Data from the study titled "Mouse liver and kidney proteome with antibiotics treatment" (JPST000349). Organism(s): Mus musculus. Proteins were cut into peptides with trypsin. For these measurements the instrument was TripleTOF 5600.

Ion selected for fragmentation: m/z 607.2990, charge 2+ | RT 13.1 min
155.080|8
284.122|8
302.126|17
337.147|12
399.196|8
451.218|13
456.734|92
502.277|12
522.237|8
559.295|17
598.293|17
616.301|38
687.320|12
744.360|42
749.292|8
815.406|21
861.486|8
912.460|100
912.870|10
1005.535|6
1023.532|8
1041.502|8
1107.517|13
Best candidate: ATEPAGAGGAAGQR, 99%
Modifications: none
Formula: C48H80N18O19
Calculated mass: 1212.5847 Da
Precursor error: -1.0 ppm
Share of listed intensity explained: 67%
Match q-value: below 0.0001
Protein: Solute carrier family 35 (UDP-N-acetylglucosamine (UDP-GlcNAc) transporter), member 3 (Slc35a3, E9Q3V2)
Organism: Mus musculus
Observed mass: 1212.583 Da
Fragment assignments: b2-18 155.080 | b3-18 284.122 | y11^2+ 456.734 | y5 502.277 | y6 559.295 | b7 598.293 | y9 744.360 | y10 815.406 | y11 912.460 | y12 1041.502